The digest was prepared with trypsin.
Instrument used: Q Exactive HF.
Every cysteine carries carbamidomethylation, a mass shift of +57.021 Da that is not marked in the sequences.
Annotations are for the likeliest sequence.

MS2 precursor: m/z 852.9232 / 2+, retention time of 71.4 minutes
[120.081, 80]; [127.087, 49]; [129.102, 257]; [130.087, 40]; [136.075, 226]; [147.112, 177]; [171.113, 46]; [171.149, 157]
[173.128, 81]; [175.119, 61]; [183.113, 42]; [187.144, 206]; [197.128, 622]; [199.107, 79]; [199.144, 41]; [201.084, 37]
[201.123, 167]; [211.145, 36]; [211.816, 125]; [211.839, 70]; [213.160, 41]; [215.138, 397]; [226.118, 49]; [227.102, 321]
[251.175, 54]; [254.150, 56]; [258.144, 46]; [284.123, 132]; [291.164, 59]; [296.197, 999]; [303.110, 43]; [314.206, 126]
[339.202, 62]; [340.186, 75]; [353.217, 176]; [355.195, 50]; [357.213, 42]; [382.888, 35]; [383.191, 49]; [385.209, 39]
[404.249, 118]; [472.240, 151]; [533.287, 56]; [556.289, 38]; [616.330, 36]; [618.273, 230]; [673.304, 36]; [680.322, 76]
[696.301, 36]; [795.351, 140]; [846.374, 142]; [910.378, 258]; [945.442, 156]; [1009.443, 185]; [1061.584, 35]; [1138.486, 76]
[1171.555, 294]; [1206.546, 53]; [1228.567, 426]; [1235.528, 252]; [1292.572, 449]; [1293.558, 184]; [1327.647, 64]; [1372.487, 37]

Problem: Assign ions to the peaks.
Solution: 147.112 = y1; 291.164 = y3; 404.249 = y4; 533.287 = y5; 680.322 = y6; 795.351 = y7; 910.378 = y8; 1009.443 = y9; 1138.486 = y10; 1235.528 = y11; 618.273 = y11++; 1292.572 = y12; 215.138 = b2; 314.206 = b3; 129.102 = y1-H2O; 130.087 = y1-NH3; 616.330 = y6-CH4SO; 846.374 = y8-CH4SO; 945.442 = y9-CH4SO; 1171.555 = y11-CH4SO; 1228.567 = y12-CH4SO; 1327.647 = y13-CH4SO; 197.128 = b2-H2O; 296.197 = b3-H2O; 187.144 = a2; 171.113 = int LG; 171.149 = int VV-CO; 173.128 = int TV-CO; 183.113 = int TV-H2O; 199.107 = int PE-CO; 199.144 = int VV; 201.123 = int TV; 227.102 = int PE; 254.150 = int VGP; 258.144 = int LGS; 284.123 = int GPE; 353.217 = int VVGP; 357.213 = int TVVG; 383.191 = int VGPE; 1293.558 = y12 isotope

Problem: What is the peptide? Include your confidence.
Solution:
1. ITVVGPEVDDM[+15.9949]ELGSK (0.99)

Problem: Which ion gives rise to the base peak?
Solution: That's b3-H2O at m/z 296.197, in other words the first 3 residues (ITV), charge 1+ after loss of water.

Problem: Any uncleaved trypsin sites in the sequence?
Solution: Missed cleavages: none.

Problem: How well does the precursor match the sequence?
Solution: The deviation from the calculated m/z of 852.9217 is +1.8 ppm.